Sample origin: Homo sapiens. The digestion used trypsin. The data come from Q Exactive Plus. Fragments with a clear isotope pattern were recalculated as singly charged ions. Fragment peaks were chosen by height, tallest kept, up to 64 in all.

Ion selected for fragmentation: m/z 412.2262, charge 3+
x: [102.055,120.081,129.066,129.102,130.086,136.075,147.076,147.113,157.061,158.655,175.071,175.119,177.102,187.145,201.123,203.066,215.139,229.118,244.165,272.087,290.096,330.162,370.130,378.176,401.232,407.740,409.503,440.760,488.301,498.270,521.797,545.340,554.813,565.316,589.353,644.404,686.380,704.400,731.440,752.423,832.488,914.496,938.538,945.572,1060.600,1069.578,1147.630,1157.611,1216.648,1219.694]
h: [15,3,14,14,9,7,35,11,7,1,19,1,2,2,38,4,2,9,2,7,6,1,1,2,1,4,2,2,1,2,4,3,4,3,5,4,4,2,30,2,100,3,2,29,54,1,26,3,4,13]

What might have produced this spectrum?
1. SSDITSVRLEK (high, 99%)

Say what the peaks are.
102.055 (immonium E), 129.102 (y1-H2O+), 130.086 (y1-NH3+), 147.076 (a2+), 147.113 (y1+), 157.061 (b2-H2O+), 175.071 (b2+), 187.145 (internal IT-CO), 201.123 (internal DI-CO), 203.066 (internal SD), 215.139 (internal IT), 229.118 (internal DI), 272.087 (b3-H2O+), 290.096 (b3+), 407.740 (y7-H2O++), 521.797 (y9-H2O++), 545.340 (y4+), 565.316 (y10-H2O++), 644.404 (y5+), 731.440 (y6+), 832.488 (y7+), 945.572 (y8+), 1060.600 (y9+), 1147.630 (y10+)

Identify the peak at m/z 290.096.
At m/z 290.096: b3+, corresponding to the first 3 residues (SSD), charge 1+.

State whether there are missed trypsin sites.
1: after R8.

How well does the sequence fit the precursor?
The deviation from the calculated m/z of 412.2261 is +0.2 ppm.